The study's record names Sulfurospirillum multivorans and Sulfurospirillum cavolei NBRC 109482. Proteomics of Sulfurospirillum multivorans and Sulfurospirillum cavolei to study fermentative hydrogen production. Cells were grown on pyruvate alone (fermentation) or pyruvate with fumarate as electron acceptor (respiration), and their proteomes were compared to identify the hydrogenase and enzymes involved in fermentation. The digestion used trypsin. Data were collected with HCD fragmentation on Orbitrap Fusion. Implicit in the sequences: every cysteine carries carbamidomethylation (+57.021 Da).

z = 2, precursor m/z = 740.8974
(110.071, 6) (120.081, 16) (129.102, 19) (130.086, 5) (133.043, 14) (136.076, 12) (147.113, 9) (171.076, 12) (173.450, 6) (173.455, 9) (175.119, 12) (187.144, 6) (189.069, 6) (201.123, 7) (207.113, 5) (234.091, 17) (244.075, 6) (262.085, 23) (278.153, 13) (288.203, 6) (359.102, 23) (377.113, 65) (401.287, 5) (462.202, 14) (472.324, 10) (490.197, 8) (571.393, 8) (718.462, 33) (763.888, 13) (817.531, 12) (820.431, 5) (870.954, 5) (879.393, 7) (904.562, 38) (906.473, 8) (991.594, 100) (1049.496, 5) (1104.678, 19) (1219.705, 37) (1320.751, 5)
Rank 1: CTDISSVFVALLR (0.99)
Elemental formula: C65H109N17O20S | Intensity explained: 76% | Precursor neutral mass: 1479.780 Da | Order not shown by the fragments: none
Explained peaks:
ion	m/z
Imm-F	120.08
a1	133.04
y1	175.12
int(IS)	201.12
a2	234.09
b2-H2O	244.08
b2	262.09
y2	288.20
b3-H2O	359.10
b3	377.11
y3	401.29
a4	462.20
y4	472.32
b4	490.20
y5	571.39
y6	718.46
y7	817.53
y8	904.56
y9	991.59
y10	1104.68
y11	1219.71
y12	1320.75